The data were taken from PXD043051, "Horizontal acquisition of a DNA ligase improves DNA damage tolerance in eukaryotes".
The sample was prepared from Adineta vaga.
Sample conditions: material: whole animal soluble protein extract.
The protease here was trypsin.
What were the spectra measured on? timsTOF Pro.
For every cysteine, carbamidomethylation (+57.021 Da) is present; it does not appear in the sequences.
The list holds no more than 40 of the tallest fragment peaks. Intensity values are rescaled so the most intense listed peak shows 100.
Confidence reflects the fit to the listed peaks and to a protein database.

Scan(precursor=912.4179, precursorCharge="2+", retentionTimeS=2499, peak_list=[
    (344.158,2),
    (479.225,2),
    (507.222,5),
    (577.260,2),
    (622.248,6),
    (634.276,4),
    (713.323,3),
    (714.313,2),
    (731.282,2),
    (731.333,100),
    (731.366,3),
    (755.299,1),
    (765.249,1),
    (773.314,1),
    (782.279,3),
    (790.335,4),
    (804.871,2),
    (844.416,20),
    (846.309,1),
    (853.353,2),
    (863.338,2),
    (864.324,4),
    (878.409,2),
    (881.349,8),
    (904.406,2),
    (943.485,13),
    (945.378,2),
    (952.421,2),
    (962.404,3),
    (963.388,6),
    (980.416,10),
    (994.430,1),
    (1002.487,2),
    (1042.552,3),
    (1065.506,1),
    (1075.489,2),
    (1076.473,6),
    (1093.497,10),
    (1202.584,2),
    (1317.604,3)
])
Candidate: NTQYDCVVIPGGNDGSK
Confidence: 55%
Other candidates: TNQYDCVVIPGGNDGSK (30%)
Another sequence also explains some of the peaks.
Observed mass: 1822.821 Da
Ion assignments for the first candidate: {"y8+": 731.33, "y9+": 844.42, "y10+": 943.49, "b9+": 1093.50, "b8+": 980.42, "b7+": 881.35, "b8-NH3+": 963.39, "b9-NH3+": 1076.47, "b5+": 622.25, "b4+": 507.22, "y7+": 634.28, "b7-NH3+": 864.32, "y13+": 1317.60, "y11+": 1042.55, "y8-H2O+": 713.32, "b6+": 782.28, "b8-H2O+": 962.40, "y8-NH3+": 714.31, "y15++": 804.87, "y12+": 1202.58, "b3+": 344.16, "a7+": 853.35, "a4+": 479.23, "y6+": 577.26, "b9-H2O+": 1075.49, "b7-H2O+": 863.34, "a8+": 952.42, "a9+": 1065.51, "b6-NH3+": 765.25}